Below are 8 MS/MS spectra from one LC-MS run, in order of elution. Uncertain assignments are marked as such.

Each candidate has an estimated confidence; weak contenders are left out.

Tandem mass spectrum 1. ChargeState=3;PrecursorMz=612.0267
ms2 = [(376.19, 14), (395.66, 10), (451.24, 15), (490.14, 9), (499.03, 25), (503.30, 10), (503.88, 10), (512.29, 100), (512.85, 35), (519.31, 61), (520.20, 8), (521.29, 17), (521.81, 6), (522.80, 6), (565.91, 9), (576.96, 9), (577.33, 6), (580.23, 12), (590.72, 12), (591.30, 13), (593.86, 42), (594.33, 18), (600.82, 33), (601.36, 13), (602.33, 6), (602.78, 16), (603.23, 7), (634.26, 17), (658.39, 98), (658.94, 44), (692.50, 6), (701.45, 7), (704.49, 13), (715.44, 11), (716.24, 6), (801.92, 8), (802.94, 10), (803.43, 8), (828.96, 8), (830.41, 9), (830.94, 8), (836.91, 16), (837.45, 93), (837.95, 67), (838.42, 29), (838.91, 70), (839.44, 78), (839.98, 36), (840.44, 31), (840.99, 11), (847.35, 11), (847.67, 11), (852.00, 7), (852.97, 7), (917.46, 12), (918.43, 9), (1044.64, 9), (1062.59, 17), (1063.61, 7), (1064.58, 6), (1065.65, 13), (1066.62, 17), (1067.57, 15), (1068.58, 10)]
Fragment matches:
- y(1) +K[TMTpro], 451.24
- y(4) +PGV, 704.49
- y(8), 1044.64
- y(9) 2+ +R, 600.82
- y(10) 2+ +D, 658.39
- b(2) +[TMTpro]-VD, 519.31
- b(3) +D, 634.26
- b(4) 2+ +R, 395.66
- b(8) 2+, 565.91
- b(11) 2+ +PGV, 692.50
- a(1), 376.19
- b(2) isotope, 520.20
Best hit: [TMTpro]-VDDRPGVSPGVK[TMTpro]
Conf.: 98%

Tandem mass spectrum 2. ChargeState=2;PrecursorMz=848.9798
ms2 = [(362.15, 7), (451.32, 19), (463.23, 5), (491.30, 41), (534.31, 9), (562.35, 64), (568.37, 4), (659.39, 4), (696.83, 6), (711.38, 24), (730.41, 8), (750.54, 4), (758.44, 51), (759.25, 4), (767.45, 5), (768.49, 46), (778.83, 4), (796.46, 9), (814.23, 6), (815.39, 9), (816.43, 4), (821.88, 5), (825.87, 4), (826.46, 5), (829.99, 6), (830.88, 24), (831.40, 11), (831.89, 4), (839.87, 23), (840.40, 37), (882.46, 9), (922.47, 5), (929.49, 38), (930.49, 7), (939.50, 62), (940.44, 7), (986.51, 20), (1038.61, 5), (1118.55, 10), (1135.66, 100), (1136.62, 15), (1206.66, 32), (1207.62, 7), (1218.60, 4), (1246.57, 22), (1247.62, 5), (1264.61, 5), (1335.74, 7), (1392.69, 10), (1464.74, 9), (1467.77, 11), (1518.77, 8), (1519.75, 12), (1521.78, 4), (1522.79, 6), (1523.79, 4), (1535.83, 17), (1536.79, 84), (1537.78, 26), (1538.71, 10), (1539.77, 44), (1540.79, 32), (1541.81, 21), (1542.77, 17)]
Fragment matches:
- y(1) +K[TMTpro], 451.32
- y(3) +PY, 711.38
- y(4) +G, 768.49
- y(5) +N, 882.46
- y(6) +G, 939.50
- y(7) +V, 1038.61
- y(8) +P, 1135.66
- y(8) 2+, 568.37
- y(9) +A, 1206.66
- y(10) +E, 1335.74
- b(1) +[TMTpro]-G, 362.15
- b(2) +E, 491.30
- b(3) +A, 562.35
- b(4) +P, 659.39
- b(5) +V, 758.44
- b(6) +G, 815.39
- b(7) +N, 929.49
- b(8) +G, 986.51
- b(10) +PY, 1246.57
- y(4)-H2O, 750.54
- y(6)-NH3, 922.47
- y(8)-NH3, 1118.55
- a(2), 463.23
- a(3), 534.31
- a(5), 730.41
- a(10), 1218.60
- parent-H2O 2+, 840.40
- b(5) isotope, 759.25
- b(6) isotope, 816.43
- b(7) isotope, 930.49
- y(6) isotope, 940.44
- y(8) isotope, 1136.62
- y(9) isotope, 1207.62
- b(10) isotope, 1247.62
Best hit: [TMTpro]-GEAPVGNGPYK[TMTpro]
Conf.: 99%

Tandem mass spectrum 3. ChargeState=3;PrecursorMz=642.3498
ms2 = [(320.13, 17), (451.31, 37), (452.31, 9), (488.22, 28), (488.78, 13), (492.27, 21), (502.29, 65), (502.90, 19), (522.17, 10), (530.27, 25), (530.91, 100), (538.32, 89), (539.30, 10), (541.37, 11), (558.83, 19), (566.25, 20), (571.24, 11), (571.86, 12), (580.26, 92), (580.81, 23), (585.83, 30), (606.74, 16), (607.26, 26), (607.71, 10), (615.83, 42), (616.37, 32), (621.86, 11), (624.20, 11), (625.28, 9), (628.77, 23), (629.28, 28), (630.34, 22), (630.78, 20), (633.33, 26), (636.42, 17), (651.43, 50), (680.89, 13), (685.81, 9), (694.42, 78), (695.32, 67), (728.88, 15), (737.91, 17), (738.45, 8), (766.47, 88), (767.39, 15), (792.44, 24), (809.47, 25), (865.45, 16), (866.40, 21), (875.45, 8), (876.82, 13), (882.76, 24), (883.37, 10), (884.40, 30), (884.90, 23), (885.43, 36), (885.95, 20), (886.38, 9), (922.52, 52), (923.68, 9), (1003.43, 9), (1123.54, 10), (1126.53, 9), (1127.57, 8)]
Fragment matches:
- y(1) +K[TMTpro], 451.31
- y(2) +S, 538.32
- y(3) +L, 651.43
- y(4) +D, 766.47
- y(5) +V, 865.45
- y(6) +G, 922.52
- y(7) 2+ +H, 530.27
- y(8) 2+ +G, 558.83
- y(9) 2+ +N, 615.83
- b(4), 809.47
- b(5) +G, 866.40
- b(6) +H, 1003.43
- b(6) 2+, 502.29
- b(7) 2+ +G, 530.91
- b(10) 2+ +VDL, 694.42
- b(8)-H2O 2+, 571.24
- b(9)-H2O 2+, 628.77
- b(11)-H2O 2+, 728.88
- b(8) 2+ or b(2), 580.26
- b(11) 2+ or y(11)-H2O 2+, 737.91
- parent-H2O 3+, 636.42
- y(1) isotope, 452.31
- y(2) isotope, 539.30
- y(4) isotope, 767.39
- y(6) isotope, 923.68
Best hit: [TMTpro]-QFN[Deamidated]NGHGVDLSK[TMTpro]
Conf.: 60%
Not ruled out: [TMTpro]-Q[Deamidated]FNNGHGVDLSK[TMTpro] [20%]; [TMTpro]-QFNN[Deamidated]GHGVDLSK[TMTpro] [15%]
The doubt is over which residue is modified.

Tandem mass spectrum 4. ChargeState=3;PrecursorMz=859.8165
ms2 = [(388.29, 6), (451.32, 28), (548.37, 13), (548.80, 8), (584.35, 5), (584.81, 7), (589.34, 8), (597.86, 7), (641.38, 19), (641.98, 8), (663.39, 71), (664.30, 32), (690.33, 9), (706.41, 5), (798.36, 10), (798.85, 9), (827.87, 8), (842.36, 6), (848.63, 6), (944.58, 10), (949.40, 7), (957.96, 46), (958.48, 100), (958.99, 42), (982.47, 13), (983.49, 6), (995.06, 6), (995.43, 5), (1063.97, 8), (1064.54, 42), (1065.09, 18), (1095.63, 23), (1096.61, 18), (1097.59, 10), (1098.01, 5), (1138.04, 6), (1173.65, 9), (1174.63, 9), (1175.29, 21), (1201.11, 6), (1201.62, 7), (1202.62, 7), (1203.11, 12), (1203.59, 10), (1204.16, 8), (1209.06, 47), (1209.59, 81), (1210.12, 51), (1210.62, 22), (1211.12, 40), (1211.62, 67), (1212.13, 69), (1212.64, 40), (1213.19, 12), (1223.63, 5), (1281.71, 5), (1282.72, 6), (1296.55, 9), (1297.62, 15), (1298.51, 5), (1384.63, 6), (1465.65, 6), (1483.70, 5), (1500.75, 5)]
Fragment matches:
- y(1) +K[TMTpro], 451.32
- y(3) +PD, 663.39
- y(4) +K[TMTpro], 1095.63
- y(5) 2+ +V, 597.86
- y(6) +S, 1281.71
- y(6) 2+, 641.38
- y(7) 2+ +E, 706.41
- y(9) 2+ +NA, 798.36
- y(11) 2+ +YE, 944.58
- y(12) 2+ +T, 995.06
- b(3) +[TMTpro]-GNI, 589.34
- b(4) +T, 690.33
- b(6) +YE, 982.47
- b(8) 2+ +NA, 584.35
- b(9) +E, 1296.55
- b(12) 2+ +SVK[TMTpro], 958.48
- b(14) 2+ +PD, 1064.54
- y(2)-H2O or y(4) 2+, 548.37
- y(3) isotope, 664.30
- b(6) isotope, 983.49
Best hit: [TMTpro]-GNITYENAESVK[TMTpro]PDK[TMTpro]
Conf.: 99%

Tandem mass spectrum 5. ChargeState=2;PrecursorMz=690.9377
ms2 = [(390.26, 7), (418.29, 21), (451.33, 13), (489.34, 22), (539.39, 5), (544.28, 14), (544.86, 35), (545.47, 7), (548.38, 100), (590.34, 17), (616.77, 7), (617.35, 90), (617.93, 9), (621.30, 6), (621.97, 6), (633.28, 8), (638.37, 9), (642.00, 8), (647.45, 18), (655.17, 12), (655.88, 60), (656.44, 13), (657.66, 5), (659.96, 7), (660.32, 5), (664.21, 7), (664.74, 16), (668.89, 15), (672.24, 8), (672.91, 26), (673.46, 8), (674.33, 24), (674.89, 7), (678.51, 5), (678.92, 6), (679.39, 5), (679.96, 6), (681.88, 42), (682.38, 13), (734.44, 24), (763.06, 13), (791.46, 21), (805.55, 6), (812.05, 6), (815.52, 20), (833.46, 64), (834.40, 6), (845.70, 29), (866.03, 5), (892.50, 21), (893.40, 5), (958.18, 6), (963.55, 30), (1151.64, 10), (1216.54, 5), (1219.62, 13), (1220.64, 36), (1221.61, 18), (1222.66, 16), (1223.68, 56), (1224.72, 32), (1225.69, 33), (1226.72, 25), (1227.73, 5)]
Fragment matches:
- y(1) +K[TMTpro], 451.33
- y(2) +P, 548.38
- y(3) +V, 647.45
- y(5) +GS, 791.46
- y(6) +T, 892.50
- y(7) +A, 963.55
- b(1) +[TMTpro]-L, 418.29
- b(2) +A, 489.34
- b(3) +T, 590.34
- b(6) +GSV, 833.46
- b(6)-H2O, 815.52
- a(1), 390.26
- a(6), 805.55
- y(4) or b(5), 734.44
- parent-H2O 2+, 681.88
- b(6) isotope, 834.40
- y(6) isotope, 893.40
Best hit: [TMTpro]-LATGSVPK[TMTpro]
Conf.: 99%

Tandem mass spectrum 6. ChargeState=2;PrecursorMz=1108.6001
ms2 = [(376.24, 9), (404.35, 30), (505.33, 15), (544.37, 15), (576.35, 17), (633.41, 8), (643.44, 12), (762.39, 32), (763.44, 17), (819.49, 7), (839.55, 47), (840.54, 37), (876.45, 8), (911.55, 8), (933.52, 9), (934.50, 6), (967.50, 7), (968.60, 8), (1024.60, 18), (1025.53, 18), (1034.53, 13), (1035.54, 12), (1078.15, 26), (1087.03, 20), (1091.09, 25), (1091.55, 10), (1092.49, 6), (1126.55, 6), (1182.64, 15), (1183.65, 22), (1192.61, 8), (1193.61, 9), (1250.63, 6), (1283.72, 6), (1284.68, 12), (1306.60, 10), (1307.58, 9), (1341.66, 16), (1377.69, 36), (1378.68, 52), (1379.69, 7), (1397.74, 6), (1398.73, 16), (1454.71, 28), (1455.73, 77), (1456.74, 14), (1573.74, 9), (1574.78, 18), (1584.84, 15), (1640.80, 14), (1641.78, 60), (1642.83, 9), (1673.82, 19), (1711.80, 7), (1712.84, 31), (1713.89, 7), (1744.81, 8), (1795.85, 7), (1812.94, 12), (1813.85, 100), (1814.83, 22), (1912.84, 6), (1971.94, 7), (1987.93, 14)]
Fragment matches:
- y(5), 544.37
- y(6) +V, 643.44
- y(8) +PV, 839.55
- y(10) +GA, 967.50
- y(11) +G, 1024.60
- y(13) +GT, 1182.64
- y(14) +T, 1283.72
- y(16) +GG, 1397.74
- y(17) +G, 1454.71
- y(19) +GE, 1640.80
- y(20) +A, 1711.80
- y(21) +T, 1812.94
- b(1) +[TMTpro]-V, 404.35
- b(2) +T, 505.33
- b(3) +A, 576.35
- b(4) +G, 633.41
- b(5) +E, 762.39
- b(6) +G, 819.49
- b(7) +G, 876.45
- b(8) +G, 933.52
- b(9) +T, 1034.53
- b(10) +G, 1091.55
- b(11) +T, 1192.61
- b(13) +GG, 1306.60
- b(14) +A, 1377.69
- b(16) +PV, 1573.74
- y(21)-NH3, 1795.85
- a(1), 376.24
- b(5) isotope, 763.44
- b(8) isotope, 934.50
- b(10) isotope, 1092.49
- b(13) isotope, 1307.58
Best hit: [TMTpro]-VTAGEGGGTGTGGAPVVANIAR
Conf.: 99%

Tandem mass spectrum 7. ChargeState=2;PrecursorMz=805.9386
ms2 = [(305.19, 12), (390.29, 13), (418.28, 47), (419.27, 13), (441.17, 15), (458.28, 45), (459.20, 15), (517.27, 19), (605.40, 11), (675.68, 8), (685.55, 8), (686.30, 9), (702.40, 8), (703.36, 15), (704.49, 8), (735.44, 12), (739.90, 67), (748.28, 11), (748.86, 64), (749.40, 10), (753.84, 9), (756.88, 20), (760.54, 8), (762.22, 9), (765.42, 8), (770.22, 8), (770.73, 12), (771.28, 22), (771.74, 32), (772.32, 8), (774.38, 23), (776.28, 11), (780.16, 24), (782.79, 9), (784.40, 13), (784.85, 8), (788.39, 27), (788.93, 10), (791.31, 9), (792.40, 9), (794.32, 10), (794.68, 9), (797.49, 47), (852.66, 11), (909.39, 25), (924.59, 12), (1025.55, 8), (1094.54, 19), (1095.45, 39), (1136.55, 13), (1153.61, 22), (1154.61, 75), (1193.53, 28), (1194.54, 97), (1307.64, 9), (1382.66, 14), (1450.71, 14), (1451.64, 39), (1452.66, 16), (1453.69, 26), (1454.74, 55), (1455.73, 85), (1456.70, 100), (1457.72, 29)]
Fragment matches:
- y(4), 458.28
- y(10), 1094.54
- y(11) +V, 1193.53
- b(1) +[TMTpro]-I, 418.28
- b(2) +V, 517.27
- b(4) +SV, 703.36
- b(5) +G, 760.54
- b(8) +YTE, 1153.61
- b(11) 2+ +PAR, 739.90
- y(4)-NH3, 441.17
- a(1), 390.29
- b(1) isotope, 419.27
- y(4) isotope, 459.20
- b(4) isotope, 704.49
Best hit: [TMTpro]-IVSVGYTEPARD
Conf.: 99%

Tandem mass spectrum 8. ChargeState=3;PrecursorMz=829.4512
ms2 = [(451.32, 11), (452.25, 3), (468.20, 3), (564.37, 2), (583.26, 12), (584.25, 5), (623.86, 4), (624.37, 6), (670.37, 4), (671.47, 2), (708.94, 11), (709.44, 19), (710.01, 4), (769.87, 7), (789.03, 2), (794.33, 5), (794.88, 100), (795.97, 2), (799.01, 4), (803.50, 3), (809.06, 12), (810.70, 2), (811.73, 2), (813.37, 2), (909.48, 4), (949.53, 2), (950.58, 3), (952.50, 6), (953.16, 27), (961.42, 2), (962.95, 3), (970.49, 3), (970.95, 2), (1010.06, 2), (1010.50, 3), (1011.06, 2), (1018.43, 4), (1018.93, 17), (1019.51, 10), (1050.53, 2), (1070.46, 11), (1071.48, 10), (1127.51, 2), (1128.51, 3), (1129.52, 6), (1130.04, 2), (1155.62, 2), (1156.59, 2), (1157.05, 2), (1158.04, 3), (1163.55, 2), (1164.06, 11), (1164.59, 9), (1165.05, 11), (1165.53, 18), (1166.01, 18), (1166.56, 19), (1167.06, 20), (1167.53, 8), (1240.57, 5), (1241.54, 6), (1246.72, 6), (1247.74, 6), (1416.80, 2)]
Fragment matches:
- y(1) +K[TMTpro], 451.32
- y(6), 949.53
- y(7) +T, 1050.53
- y(9) +PV, 1246.72
- y(9) 2+, 623.86
- y(11) +GL, 1416.80
- y(11) 2+, 708.94
- b(1) +[TMTpro]-Y, 468.20
- b(2) +D, 583.26
- b(3) +S, 670.37
- b(7), 1070.46
- b(8) +G, 1127.51
- b(9) +L, 1240.57
- b(17) 2+, 1018.93
- y(1) isotope, 452.25
- b(2) isotope, 584.25
- b(3) isotope, 671.47
Best hit: [TMTpro]-YDSPTSDGLPVTGIGRDK[TMTpro]
Conf.: 90%

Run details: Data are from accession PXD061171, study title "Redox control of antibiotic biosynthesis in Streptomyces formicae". The sample is from Streptomyces formicae. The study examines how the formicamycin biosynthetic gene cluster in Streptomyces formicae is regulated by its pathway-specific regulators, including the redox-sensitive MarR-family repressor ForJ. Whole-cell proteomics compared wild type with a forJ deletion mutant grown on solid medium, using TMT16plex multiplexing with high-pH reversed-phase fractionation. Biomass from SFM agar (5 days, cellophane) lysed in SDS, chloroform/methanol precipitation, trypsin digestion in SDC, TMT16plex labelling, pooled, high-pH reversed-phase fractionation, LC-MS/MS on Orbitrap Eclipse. Experimental condition: material: whole-cell biomass; medium: SFM agar; time: 5 days growth. Proteins were subjected to digestion with trypsin. MS instrument: Orbitrap Eclipse | fragmentation: CID. MS2 resolution: low (0.5 m/z tolerance).